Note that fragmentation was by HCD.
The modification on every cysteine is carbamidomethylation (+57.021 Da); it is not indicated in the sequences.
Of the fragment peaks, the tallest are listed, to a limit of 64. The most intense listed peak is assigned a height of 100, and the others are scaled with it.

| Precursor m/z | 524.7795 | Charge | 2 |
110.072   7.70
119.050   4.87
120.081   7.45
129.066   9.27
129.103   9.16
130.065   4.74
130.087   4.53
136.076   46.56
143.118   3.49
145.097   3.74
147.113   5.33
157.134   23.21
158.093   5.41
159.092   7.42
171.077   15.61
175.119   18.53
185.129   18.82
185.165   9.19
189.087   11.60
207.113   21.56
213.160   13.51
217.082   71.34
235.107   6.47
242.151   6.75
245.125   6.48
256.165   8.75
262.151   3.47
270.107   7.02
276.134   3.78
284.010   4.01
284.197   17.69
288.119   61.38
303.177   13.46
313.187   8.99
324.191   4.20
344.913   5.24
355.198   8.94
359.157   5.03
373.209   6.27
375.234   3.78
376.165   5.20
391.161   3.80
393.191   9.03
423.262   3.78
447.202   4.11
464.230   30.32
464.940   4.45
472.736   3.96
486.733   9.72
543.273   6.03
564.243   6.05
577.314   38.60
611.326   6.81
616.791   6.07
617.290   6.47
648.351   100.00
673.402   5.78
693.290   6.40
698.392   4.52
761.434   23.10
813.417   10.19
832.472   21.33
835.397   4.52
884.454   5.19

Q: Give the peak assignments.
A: {"y1": 175.119, "y2": 262.151, "y3": 393.191, "y4": 464.230, "y5": 577.314, "y6": 648.351, "y7": 761.434, "y8": 832.472, "b2": 217.082, "b3": 288.119, "y1-NH3": 158.093, "y2-NH3": 245.125, "y3-NH3": 376.165, "y4-NH3": 447.202, "b3-H2O": 270.107, "a2": 189.087, "internal AI-CO": 157.134, "internal AI": 185.129, "internal AIA": 256.165}

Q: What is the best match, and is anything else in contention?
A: TDAIALAMSR (prob. 0.99)